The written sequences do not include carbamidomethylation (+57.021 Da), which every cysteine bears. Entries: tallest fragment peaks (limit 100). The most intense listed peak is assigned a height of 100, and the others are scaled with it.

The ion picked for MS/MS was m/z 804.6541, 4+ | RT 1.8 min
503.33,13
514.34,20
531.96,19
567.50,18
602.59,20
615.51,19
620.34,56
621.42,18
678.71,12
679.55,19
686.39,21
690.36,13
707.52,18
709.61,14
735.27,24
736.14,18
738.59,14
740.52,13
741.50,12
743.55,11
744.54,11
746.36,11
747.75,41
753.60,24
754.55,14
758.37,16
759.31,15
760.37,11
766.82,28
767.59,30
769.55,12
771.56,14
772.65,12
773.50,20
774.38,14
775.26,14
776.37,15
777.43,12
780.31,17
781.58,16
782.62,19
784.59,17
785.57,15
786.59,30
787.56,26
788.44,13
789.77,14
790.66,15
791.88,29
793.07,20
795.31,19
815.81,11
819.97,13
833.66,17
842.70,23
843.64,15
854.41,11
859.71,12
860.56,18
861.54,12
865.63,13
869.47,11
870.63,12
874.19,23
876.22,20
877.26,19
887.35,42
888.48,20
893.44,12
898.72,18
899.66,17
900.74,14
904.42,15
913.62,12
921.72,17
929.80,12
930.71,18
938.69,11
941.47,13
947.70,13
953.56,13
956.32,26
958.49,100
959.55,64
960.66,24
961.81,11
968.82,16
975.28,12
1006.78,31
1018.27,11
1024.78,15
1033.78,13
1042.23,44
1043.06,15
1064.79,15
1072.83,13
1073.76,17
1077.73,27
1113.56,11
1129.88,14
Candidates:
1. SFSQAVSGLNAAATNLDVIGNNIANSATYGFK (98%)
Mods: none
Error: -0.7 ppm
Intensity explained: 28%
Cleavages seen: 11 of 31
Residues the ladder does not order: S1-V6, S7-A11, T14-V18, G20-I23, A27-T28, Y29-K32
Marked peaks: {"514.34": "y4+", "620.34": "b6+", "621.42": "b6+ iso1", "686.39": "y6+", "690.36": "b7-NH3+", "746.36": "b8-H2O+", "773.50": "y7+", "869.47": "y8-H2O+", "874.19": "b18++", "887.35": "y8+", "888.48": "y8+ iso1", "930.71": "b19++", "958.49": "y9+", "959.55": "y9+ iso1", "1006.78": "y19++", "1042.23": "y20++", "1077.73": "y21++"}

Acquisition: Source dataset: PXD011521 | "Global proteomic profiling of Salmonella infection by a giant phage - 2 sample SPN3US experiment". Proteolysis was carried out with trypsin. Tandem mass spectra were obtained on LTQ Orbitrap Velos. MS2 resolution: low (0.5 m/z tolerance).